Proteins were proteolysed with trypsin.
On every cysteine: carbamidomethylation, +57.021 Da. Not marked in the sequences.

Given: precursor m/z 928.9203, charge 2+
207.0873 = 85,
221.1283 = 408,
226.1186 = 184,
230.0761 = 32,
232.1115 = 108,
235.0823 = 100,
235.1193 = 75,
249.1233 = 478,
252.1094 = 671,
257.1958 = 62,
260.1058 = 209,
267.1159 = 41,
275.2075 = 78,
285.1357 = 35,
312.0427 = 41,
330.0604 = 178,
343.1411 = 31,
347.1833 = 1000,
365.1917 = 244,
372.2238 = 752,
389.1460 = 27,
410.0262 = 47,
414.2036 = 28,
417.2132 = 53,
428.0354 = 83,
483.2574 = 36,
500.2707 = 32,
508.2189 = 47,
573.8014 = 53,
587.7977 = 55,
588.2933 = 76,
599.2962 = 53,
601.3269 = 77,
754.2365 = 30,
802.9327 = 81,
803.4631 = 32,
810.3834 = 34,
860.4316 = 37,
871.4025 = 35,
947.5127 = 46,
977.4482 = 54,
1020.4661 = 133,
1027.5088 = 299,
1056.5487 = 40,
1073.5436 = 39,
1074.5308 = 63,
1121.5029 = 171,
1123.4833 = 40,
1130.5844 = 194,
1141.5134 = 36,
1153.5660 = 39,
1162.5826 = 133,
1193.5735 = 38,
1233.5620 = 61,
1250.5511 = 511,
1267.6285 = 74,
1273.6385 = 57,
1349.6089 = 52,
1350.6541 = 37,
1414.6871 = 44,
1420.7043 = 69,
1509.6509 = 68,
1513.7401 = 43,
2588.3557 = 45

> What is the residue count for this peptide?
Residues: 15.

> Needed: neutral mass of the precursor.
Multiplying (m/z − 1.00728) by 2 gives a neutral mass of 1855.826 Da.

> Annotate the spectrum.
372.2238 (y3 +PQK), 601.3269 (y5 +TQ), 860.4316 (y7 +CV), 1020.4661 (y8 +C), 1121.5029 (y9 +T), 1250.5511 (y10 +E), 1349.6089 (y11 +V), 1509.6509 (y12 +C), 249.1233 (b2 +TF), 508.2189 (b4 +VC), 483.2574 (y4-NH3), 221.1283 (a2), 389.1460 (internal CVE)

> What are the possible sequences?
TFVCVETCCVTQPQK (prob. 0.99)

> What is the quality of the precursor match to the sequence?
The computed m/z is 928.9206; the error is therefore -0.3 ppm.

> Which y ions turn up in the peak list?
y3, y5, y7, y8, y9, y10, y11 and y12.

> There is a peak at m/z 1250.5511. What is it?
For m/z 1250.5511, the assignment is y10: the last 10 residues (ETCCVTQPQK), charge 1+.